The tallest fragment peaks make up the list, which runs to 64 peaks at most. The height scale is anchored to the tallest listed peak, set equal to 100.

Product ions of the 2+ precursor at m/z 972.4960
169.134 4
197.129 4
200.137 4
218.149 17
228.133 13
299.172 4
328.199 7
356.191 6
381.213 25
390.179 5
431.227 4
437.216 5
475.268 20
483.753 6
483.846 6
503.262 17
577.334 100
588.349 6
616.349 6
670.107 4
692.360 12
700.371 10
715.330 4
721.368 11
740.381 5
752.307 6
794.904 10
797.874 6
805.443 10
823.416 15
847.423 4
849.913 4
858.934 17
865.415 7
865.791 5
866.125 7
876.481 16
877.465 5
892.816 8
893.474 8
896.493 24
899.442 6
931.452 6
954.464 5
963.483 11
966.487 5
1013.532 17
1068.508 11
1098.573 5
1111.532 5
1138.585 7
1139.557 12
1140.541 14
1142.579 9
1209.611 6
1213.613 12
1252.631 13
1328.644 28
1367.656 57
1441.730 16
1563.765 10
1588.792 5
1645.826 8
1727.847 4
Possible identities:
1. GGIAGFIDAEHALDPVYAK (99%)
Mods: none | Elemental formula: C89H134N22O27 | Calculated mass: 1942.9789 Da | Precursor error: -0.7 ppm | Bonds covered: 15 of 18 | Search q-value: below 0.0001 | Stretches of unproven order: G1-I3, P15-V16
Assignments:
169.134 4 int. PV-CO
197.129 4 int. PV
200.137 4 a3
218.149 17 y2
228.133 13 b3
299.172 4 b4
328.199 7 a5
356.191 6 b5
381.213 25 y3
390.179 5 ?
431.227 4 int. PVYA
437.216 5 int. HALD
475.268 20 a6
483.753 6 ?
483.846 6 ?
503.262 17 b6
577.334 100 y5
588.349 6 a7
616.349 6 b7
670.107 4 ?
692.360 12 y6
700.371 10 ?
715.330 4 ?
721.368 11 y13^2
740.381 5 ?
752.307 6 ?
794.904 10 y14^2
797.874 6 ?
805.443 10 y7
823.416 15 y15^2
847.423 4 ?
849.913 4 ?
858.934 17 y16^2
865.415 7 ?
865.791 5 ?
866.125 7 ?
876.481 16 y8
877.465 5 ?
892.816 8 ?
893.474 8 ?
896.493 24 ?
899.442 6 b18^2
931.452 6 b10
954.464 5 ?
963.483 11 prec-H2O^2
966.487 5 ?
1013.532 17 y9
1068.508 11 b11
1098.573 5 ?
1111.532 5 ?
1138.585 7 ?
1139.557 12 b12
1140.541 14 ?
1142.579 9 y10
1209.611 6 ?
1213.613 12 y11
1252.631 13 b13
1328.644 28 y12
1367.656 57 b14
1441.730 16 y13
1563.765 10 b16
1588.792 5 y14
1645.826 8 y15
1727.847 4 ?

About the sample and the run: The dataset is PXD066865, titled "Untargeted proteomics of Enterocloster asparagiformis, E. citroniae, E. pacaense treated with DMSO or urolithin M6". Conditions of this sample: material: cell lysate; treatment: vehicle (DMSO); time: 4 h. The enzyme used for digestion was trypsin. The experiment used Orbitrap Fusion as its mass spectrometer.